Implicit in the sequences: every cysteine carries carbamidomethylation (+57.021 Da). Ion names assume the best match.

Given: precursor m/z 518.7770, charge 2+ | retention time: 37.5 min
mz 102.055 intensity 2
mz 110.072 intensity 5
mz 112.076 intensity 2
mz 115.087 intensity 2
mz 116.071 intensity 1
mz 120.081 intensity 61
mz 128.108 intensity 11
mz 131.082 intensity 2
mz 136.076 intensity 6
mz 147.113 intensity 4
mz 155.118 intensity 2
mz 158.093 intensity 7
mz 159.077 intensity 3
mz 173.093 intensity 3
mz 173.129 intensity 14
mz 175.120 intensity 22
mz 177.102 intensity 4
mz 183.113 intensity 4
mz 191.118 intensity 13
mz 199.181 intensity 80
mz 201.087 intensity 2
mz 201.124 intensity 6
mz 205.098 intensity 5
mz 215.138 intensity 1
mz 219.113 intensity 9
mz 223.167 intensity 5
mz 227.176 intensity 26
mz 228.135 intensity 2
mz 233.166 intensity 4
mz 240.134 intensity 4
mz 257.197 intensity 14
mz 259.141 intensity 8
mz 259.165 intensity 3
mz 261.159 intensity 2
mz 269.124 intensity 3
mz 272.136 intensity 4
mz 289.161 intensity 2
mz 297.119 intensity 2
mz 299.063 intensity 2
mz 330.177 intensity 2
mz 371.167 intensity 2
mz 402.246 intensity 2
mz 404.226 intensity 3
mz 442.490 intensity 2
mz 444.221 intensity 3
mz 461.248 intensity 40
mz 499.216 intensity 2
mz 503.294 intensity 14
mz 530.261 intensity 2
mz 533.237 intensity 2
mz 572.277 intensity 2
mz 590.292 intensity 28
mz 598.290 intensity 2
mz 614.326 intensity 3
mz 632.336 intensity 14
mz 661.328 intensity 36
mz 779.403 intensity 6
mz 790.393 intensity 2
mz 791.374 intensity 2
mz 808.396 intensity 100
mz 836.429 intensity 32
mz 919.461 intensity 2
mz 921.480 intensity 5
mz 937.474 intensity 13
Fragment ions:
m/z 175.120: y1
m/z 289.161: y2
m/z 402.246: y3
m/z 503.294: y4
m/z 632.336: y5
m/z 779.403: y6
m/z 836.429: y7
m/z 937.474: y8
m/z 201.124: b2
m/z 158.093: y1-NH3
m/z 272.136: y2-NH3
m/z 614.326: y5-H2O
m/z 919.461: y8-H2O
m/z 183.113: b2-H2O
m/z 240.134: b3-H2O
m/z 173.129: a2
m/z 102.055: Imm-E
m/z 120.081: Imm-F
Suggested sequence: VTGFETLNR, probability 99%
Calculated monoisotopic mass: 1035.5349 Da
Backbone bonds with an ion: 8 of 8
Measured neutral mass: 1035.539 Da
Probably mixed in: IIFAEGGATR (2+), giving b2 227.176, y4 404.226, y5 461.248, y6 590.292, y7 661.328, y8 808.396, y9 921.480

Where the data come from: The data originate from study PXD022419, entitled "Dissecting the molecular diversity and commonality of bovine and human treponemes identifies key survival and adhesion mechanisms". Experimental condition: material: cell pellet. Proteolysis was carried out with trypsin. MS used: Q Exactive.